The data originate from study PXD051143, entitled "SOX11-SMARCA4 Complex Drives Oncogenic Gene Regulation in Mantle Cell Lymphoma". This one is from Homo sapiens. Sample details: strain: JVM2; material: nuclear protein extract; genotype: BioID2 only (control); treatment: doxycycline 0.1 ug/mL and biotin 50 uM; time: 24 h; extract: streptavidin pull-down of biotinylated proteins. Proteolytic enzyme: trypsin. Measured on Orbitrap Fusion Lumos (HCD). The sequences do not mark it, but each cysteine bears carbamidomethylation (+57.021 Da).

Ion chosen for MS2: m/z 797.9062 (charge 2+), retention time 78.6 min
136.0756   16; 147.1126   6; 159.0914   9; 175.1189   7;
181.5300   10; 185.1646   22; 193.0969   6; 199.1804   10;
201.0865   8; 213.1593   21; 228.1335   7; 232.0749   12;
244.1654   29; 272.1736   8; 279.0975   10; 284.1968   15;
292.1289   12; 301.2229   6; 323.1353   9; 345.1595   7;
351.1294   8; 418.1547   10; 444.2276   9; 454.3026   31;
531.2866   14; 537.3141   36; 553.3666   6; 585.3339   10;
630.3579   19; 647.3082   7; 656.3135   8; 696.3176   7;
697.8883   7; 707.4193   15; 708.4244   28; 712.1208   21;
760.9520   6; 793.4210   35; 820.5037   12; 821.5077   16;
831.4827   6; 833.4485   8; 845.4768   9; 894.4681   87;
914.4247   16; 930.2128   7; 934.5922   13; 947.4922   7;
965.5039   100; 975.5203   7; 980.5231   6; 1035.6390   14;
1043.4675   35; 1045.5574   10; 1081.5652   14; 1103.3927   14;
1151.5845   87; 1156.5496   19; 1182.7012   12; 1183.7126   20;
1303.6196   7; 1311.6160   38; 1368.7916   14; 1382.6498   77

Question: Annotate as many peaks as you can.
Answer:
mz,ion
175.1189,y1 +R
531.2866,y4 +ENL
630.3579,y5 +V
793.4210,y6 +Y
894.4681,y7 +T
965.5039,y8 +A
1151.5845,y9 +W
1311.6160,y10 +C
656.3135,y10 2+
1382.6498,y11 +A
213.1593,b2 +VL
284.1968,b3 +A
444.2276,b4 +C
947.4922,y8-H2O
647.3082,y10-H2O 2+
185.1646,a2
228.1335,internal-NL
232.0749,internal-AC
345.1595,internal-LAC
418.1547,internal-ACW
136.0756,Imm-Y
159.0914,Imm-W

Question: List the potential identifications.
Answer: VLACWATYVENLR (99%)

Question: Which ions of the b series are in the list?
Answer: b2, b3 and b4.